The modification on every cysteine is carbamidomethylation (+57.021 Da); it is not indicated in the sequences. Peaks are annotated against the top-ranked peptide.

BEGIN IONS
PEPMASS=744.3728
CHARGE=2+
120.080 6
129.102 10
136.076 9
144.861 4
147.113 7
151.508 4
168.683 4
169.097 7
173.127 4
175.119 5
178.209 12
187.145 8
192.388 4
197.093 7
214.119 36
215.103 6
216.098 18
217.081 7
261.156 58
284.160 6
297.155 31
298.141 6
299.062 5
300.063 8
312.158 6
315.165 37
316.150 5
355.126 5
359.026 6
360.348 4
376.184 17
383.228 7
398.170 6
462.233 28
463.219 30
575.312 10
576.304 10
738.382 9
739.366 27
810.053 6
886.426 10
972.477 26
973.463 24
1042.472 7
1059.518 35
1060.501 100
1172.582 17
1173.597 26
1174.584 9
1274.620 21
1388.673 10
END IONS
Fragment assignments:
y1 +K 147.11
y2 +N 261.16
y3 +N(+0.98) 376.18
y4 +S 463.22
y5 +L 576.30
y6 +Y 739.37
y7 +F 886.43
y8 +S 973.46
y9 +S 1060.50
y10 +L 1173.60
y11 +T 1274.62
y12 +N 1388.67
b2 +VN 214.12
b3 +T 315.17
y1-H2O 129.10
y9-H2O 1042.47
b2-NH3 197.09
b3-H2O 297.16
b3-NH3 298.14
internal-NT 216.10
internal-LSN(+0.98) 316.15
internal-SFY 398.17
Imm-F 120.08
Imm-Y 136.08
Ranking:
1. VNTLSSFYLSN(+0.98)NK (95%)
Chemical formula: C66H102N16O23
Mass error: +0.5 ppm
Share of listed intensity explained: 67%
Backbone bonds with an ion: 12 of 12
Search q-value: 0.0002

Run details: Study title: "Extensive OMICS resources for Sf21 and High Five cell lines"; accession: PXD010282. Organisms in this study: Spodoptera frugiperda and Trichoplusia ni. Experimental condition: strain: High Five; material: cells; extract: tryptic peptides, high pH reversed-phase prefractionated; method: MaxQuant Andromeda peak list, HCD FTMS. Protein digestion was performed with trypsin. Fragment peaks have been charge-reduced to 1+ wherever their charge could be determined.